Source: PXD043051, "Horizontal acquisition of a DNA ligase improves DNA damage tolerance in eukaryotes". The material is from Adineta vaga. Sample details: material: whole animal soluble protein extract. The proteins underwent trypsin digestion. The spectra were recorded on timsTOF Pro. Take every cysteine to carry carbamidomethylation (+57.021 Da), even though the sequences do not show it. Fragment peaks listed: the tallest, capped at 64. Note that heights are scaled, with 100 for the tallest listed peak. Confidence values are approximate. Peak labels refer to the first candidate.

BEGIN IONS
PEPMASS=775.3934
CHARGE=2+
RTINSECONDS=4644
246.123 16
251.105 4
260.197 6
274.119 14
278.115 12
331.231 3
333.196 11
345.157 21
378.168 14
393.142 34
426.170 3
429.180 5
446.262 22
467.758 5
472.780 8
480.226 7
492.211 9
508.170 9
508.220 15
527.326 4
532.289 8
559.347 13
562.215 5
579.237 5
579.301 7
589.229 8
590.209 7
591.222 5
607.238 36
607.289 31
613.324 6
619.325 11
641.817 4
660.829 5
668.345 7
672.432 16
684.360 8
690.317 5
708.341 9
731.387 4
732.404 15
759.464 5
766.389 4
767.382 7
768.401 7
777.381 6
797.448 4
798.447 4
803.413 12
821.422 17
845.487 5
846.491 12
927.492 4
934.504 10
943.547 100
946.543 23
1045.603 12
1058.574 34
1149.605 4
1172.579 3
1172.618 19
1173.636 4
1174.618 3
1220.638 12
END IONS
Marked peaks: 260.197 y2 +LK, 331.231 y3 +A, 559.347 y5 +VE, 672.432 y6 +L, 759.464 y7 +S, 846.491 y8 +S, 943.547 y9 +P, 1058.574 y10 +D, 492.211 b4, 607.238 b5 +D, 589.229 b5-H2O, 590.209 b5-NH3, 766.389 p-H2O++, 393.142 int(NYD), 508.170 int(NYDD), 613.324 int(PSSLVE)
Ranked matches: {"VNYDDPSSLVEALK": 0.99}
Mods: none
Formula: C68H108N16O25
Calculated monoisotopic mass: 1548.7672 Da
Bonds covered: 8 of 13
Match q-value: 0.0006
Measured neutral mass: 1548.772 Da